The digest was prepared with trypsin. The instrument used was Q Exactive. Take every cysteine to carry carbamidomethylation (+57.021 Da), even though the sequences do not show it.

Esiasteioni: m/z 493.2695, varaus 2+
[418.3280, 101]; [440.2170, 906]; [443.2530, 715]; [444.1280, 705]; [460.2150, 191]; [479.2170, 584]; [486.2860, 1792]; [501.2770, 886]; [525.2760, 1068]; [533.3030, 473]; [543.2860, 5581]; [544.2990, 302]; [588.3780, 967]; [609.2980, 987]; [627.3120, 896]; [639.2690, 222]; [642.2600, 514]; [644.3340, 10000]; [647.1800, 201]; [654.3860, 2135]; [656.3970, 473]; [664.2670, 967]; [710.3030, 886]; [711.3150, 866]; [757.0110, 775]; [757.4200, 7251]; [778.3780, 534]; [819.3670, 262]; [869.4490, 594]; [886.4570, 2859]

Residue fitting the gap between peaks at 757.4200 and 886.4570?
The gap is 129.0370, which matches glutamate (E), residue mass 129.0426.

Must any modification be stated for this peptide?
The answer is no.

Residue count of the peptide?
9 residues.

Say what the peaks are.
y5 543.29
y6 +T 644.33
y7 +I 757.42
y8 +E 886.46
b4 443.25
y5-H2O 525.28
y6-NH3 627.31
y8-NH3 869.45

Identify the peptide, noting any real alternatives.
VEITGPVDR
Est. probability: 0.99

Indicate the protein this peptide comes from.
Malate synthase (MS1, Q6X898), residues 91 to 99.

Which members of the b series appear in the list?
b4.

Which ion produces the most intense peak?
That peak, m/z 644.3340, is y6: the last 6 residues (TGPVDR), charge 1+.